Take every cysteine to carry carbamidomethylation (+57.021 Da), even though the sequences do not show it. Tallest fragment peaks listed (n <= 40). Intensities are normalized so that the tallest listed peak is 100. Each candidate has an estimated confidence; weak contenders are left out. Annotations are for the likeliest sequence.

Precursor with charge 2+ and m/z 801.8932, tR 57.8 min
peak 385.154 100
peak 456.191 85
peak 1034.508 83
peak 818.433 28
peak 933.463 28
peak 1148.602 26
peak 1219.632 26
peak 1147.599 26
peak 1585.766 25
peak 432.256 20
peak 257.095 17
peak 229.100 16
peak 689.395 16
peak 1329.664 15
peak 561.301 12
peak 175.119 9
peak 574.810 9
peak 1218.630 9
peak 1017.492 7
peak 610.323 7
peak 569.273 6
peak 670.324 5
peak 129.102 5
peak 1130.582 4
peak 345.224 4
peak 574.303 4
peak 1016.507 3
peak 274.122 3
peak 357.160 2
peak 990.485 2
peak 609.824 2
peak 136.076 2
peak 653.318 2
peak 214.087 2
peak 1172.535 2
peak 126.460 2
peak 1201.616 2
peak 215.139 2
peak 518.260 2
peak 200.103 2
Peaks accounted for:
ion	m/z
b3+	385.154
b4+	456.191
y9+	1034.508
y7+	818.433
y8+	933.463
y10+ isotope	1148.602
y10+	1147.599
y4+	432.256
y6+	689.395
y12+	1329.664
y5+	561.301
y1+	175.119
y11+	1218.630
y9-NH3+	1017.492
b5+	569.273
b6+	670.324
y3+	345.224
y10++	574.303
y9-H2O+	1016.507
b2+	274.122
a3+	357.160
y11++	609.824
y11-NH3+	1201.616
LT internal	215.139
Interpretation: CIQ(-nh3)ALTDEKESGLR
Estimated confidence: moderate, 75%
Close rivals: none of these [very weak, 25%]

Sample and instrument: Species sampled: Sordaria macrospora. The sample: strain: R19027 (wild type); genotype: wild type; genome: PRJNA391581; material: mycelium; time: 7 days; medium: BMM liquid medium; method: trypsin digestion, pH 8. Digestion was done with trypsin.